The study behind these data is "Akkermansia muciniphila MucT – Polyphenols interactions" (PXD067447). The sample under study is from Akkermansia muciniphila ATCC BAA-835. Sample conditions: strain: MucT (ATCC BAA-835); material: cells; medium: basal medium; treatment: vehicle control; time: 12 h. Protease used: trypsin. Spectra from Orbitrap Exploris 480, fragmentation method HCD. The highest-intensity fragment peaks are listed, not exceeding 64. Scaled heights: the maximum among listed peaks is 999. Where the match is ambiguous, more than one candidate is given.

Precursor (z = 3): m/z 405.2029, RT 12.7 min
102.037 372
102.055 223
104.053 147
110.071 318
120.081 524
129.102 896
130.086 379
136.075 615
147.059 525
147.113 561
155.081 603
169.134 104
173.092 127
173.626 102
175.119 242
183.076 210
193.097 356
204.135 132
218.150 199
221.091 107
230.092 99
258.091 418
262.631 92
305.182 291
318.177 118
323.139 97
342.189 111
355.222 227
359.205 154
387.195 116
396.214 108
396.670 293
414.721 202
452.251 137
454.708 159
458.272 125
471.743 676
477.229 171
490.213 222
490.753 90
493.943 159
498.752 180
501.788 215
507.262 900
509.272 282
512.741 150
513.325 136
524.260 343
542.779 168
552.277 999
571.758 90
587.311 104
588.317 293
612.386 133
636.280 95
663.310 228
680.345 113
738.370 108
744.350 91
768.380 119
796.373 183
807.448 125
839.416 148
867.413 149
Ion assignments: y1 = 147.113, y2 = 218.150, y3 = 305.182, y4 = 452.251, y5 = 509.272, y7 2+ = 414.721, y8 2+ = 471.743, y9 2+ = 507.262, y10 2+ = 542.779, y1-H2O = 129.102, y1-NH3 = 130.086, y9-NH3 2+ = 498.752, b2-H2O = 183.076, b5-H2O = 524.260, b5-H2O 2+ = 262.631, b9-NH3 2+ = 490.213, a1 = 102.055, a2 = 173.092, int. ANR = 342.189, Imm-F = 120.081, Imm-Y = 136.075
Best hit: EAANRYGFSAK (prob. 0.99)
Modified residues: none
Elemental formula: C53H80N16O17
Precursor error: -1.5 ppm
Bonds covered: 9 of 10
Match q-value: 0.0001
Source protein: DNA topoisomerase (Amuc_0898, B2UQJ6)
Residues: 303-313
Protein's organism: Akkermansia muciniphila
Neutral mass: 1212.587 Da
Order taken from the database: R5-Y6